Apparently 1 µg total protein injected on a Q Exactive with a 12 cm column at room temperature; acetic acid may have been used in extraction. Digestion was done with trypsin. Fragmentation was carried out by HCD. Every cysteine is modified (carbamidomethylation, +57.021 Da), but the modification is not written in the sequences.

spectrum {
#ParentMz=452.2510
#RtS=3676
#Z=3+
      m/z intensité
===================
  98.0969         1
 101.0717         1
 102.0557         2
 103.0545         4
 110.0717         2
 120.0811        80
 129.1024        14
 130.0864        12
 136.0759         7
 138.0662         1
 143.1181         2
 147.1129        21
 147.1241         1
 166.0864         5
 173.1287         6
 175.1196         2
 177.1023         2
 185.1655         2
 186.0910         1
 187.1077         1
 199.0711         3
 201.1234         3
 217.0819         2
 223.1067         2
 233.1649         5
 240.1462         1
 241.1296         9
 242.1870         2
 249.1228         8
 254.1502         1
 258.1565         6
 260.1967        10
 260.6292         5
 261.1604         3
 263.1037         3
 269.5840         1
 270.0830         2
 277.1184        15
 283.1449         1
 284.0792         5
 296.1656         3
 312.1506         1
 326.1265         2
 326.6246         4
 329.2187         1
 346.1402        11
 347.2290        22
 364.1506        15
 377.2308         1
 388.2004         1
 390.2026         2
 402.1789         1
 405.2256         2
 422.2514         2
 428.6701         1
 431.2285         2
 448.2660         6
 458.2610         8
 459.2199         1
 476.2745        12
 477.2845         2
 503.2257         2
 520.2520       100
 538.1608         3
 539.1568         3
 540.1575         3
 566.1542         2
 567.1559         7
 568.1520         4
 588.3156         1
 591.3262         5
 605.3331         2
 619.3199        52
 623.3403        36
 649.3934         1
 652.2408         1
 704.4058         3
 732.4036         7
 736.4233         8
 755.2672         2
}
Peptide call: TRFDVLFESLK (99%)
Modified residues: none
Elemental formula: C63H99N15O18
Calculated monoisotopic mass: 1353.7293 Da
Precursor error: +1.4 ppm
Matched intensity: 84%
Cleavages seen: 9 of 10
Stretches of unproven order: T1-R2
Fragment matches:
102.0557 imm E
120.0811 imm F
129.1024 y1-H2O
130.0864 y1-NH3
147.1129 y1
173.1287 int SL-CO
199.0711 int ES-H2O
201.1234 int SL
217.0819 int ES
233.1649 int LF-CO
240.1462 b2-H2O
241.1296 b2-NH3
242.1870 y2-H2O
249.1228 int FE-CO
258.1565 b2
260.1967 y2
260.6292 b4(2+)
261.1604 int LF
263.1037 int FD
277.1184 int FE
329.2187 y3-H2O
346.1402 int FES-H2O
347.2290 y3
364.1506 int FES
377.2308 a3
388.2004 b3-NH3
390.2026 int LFE
405.2256 b3
458.2610 y4-H2O
476.2745 y4
503.2257 b4-NH3
520.2520 b4
591.3262 a5
605.3331 y5-H2O
619.3199 b5
623.3403 y5
704.4058 a6
732.4036 b6
736.4233 y6